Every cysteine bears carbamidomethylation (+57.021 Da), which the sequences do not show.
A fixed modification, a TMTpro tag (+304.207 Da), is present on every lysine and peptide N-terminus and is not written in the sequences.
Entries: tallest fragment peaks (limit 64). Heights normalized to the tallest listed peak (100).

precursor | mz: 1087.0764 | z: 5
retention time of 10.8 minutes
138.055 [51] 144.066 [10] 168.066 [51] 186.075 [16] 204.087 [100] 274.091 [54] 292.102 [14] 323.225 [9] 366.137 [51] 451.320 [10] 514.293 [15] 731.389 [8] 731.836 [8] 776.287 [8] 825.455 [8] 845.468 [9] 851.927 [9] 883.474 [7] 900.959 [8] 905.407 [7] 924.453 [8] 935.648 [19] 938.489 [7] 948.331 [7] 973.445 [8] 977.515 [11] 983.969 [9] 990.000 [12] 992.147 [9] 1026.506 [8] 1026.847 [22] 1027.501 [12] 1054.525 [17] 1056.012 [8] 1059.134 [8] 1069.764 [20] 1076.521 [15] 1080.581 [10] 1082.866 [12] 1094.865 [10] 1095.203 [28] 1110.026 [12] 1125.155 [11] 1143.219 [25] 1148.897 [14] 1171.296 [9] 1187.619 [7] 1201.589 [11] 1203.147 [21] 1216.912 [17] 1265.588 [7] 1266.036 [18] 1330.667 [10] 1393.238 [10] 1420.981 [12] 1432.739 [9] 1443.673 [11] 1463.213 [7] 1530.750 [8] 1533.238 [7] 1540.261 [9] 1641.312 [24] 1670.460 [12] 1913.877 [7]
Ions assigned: no assignments
Putative IDs: no reliable match
Neutral mass: 5430.346 Da

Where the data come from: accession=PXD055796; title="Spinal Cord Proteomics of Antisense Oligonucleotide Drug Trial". organism=Homo sapiens. The sample: run type: fraction series; material: spinal cord tissue; extract: high-pH reversed-phase peptide fraction; fraction: 57. For digestion, trypsin was used. The instrument in this experiment was Orbitrap Astral; ions were fragmented by HCD.